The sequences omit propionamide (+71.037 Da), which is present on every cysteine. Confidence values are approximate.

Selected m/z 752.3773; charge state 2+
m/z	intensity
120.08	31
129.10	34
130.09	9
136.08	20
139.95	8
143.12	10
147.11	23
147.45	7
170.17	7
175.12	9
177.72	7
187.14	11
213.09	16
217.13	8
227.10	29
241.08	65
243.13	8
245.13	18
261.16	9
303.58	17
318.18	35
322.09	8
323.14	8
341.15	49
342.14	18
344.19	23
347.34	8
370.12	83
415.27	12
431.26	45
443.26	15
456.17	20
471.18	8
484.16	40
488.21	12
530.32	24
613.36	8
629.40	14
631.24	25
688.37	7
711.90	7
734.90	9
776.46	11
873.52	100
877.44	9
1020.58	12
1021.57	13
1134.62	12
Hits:
1) [Formyl]-DPENFPFVVLGNK (prob. 0.90)
Formula: C70H102N16O21
Precursor mass error: -0.3 ppm
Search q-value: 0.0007
Measured neutral mass: 1502.740 Da
Fragment matches:
147.11  y1
261.16  y2
318.18  y3
431.26  y4
530.32  y5
629.40  y6
776.46  y7
873.52  y8
1020.58  y9
1134.62  y10
241.08  b2
370.12  b3
484.16  b4
631.24  b5
129.10  y1-18
130.09  y1-17
213.09  a2
456.17  a4
217.13  internal-FP-28
227.10  internal-PE
245.13  internal-FP
341.15  internal-PEN
344.19  internal-PFV
443.26  internal-PFVV
488.21  internal-PENF
120.08  Imm-F

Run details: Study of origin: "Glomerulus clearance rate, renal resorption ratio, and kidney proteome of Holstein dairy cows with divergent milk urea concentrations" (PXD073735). Origin (species): Bos taurus. Sample details: strain: German Holstein; material: kidney cortex and medulla; medium: total mixed ration, 15% crude protein. enzyme=trypsin. The data come from Q Exactive HF.